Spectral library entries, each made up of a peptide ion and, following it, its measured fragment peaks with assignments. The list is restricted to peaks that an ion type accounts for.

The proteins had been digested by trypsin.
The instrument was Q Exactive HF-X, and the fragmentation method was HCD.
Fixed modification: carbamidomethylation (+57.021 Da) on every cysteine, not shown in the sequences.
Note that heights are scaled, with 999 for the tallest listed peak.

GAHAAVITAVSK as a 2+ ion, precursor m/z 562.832
110.073 [909] = imm(H)
129.104 [427] = y1-18
130.088 [231] = y1-17
147.115 [490] = y1
171.115 [445] = int. AV
197.131 [124] = int. IT-18
209.106 [272] = int. AH
215.142 [742] = int. IT
216.137 [181] = y2-18
234.148 [742] = y2
242.153 [623] = int. AAV
248.118 [432] = b3-18
266.128 [999] = b3
309.171 [146] = a4
333.218 [171] = y3
337.166 [513] = b4
355.239 [95] = int. AAVI
404.257 [118] = y4
408.204 [358] = b5
498.803 [760] = y10^2
505.304 [171] = y5
507.275 [317] = b6
618.391 [220] = y6
620.361 [139] = b7
717.460 [236] = y7
721.413 [95] = b8
774.437 [191] = b9-18
788.498 [589] = y8
792.448 [179] = b9
859.537 [639] = y9
Certainty: 99%

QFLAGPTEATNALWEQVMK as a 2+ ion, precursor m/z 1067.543
129.104 [543] = y1-18
147.115 [547] = y1
248.142 [433] = a2
276.138 [843] = b2
372.198 [623] = b3-17
389.224 [999] = b3
442.249 [354] = b4-18
820.411 [518] = y6
933.497 [323] = y7
1058.552 [702] = p-18^2
1219.628 [391] = y10
1617.819 [346] = y14
1674.844 [603] = y15
Certainty: 90%

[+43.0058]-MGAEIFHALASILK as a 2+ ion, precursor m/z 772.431
104.055 [125] = imm(M)
129.067 [74] = int. GA
129.104 [361] = y1-18
130.088 [271] = y1-17
147.061 [150] = a1
147.115 [693] = y1
175.056 [221] = b1
201.090 [88] = int. AE
232.078 [688] = b2
242.190 [107] = y2-18
258.113 [328] = int. GAE
260.200 [642] = y2
275.121 [117] = a3
303.116 [737] = b3
371.196 [108] = int. GAEI
373.285 [91] = y3
426.775 [119] = y8^2
432.161 [948] = b4
460.319 [227] = y4
500.309 [201] = y9^2
531.358 [252] = y5
545.246 [274] = b5
556.850 [161] = y10^2
621.379 [131] = y11^2
644.442 [235] = y6
656.895 [150] = y12^2
685.404 [551] = y13^2
715.480 [546] = y7
763.916 [365] = p-17^2
829.375 [116] = b7
852.541 [779] = y8
900.418 [148] = b8
999.612 [999] = y9
1013.500 [129] = b9
1084.541 [163] = b10
1112.697 [327] = y10
1153.559 [204] = b11-18
1171.564 [122] = b11
1241.743 [243] = y11
1266.651 [203] = b12-18
Certainty: 90%